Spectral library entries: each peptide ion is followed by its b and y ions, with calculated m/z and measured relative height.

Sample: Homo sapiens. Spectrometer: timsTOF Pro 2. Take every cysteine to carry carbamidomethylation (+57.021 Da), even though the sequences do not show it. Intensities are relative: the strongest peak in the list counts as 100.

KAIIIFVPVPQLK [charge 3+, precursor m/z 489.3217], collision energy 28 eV
260.197 25 y2
313.223 25 b3
341.218 5 y6++
426.307 19 b4
485.308 100 y4
539.392 39 b5
669.431 5 y12++
681.429 17 y6
686.460 21 b6
780.498 12 y7
785.528 6 b7

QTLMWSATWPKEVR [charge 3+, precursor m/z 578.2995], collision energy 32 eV
175.119 21 y1
274.187 45 y2
403.230 53 y3
407.732 22 y6++
458.256 14 y7++
531.325 25 y4
537.291 81 y9++
628.378 100 y5
630.330 36 y10++
695.850 30 y11++
730.356 22 b12++
752.392 7 y12++
814.457 34 y6
915.505 30 y7
986.542 27 y8
1073.574 37 y9
1259.653 7 y10

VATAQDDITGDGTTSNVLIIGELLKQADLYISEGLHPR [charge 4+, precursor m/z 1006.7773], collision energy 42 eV
272.172 84 y2
343.198 29 b4
409.231 20 y3
471.256 48 b5
536.283 38 y9++
579.336 51 y5
586.283 33 b6
592.825 100 y10++
701.310 51 b7
749.886 14 y13++
795.411 74 y7
908.495 61 y8
972.463 14 b10
1020.050 71 y18++
1071.558 48 y9
1076.592 39 y19++
1087.490 16 b11
1133.134 43 y20++
1189.676 75 y21++
1239.210 14 y22++
1339.747 14 y24++
1390.271 20 y25++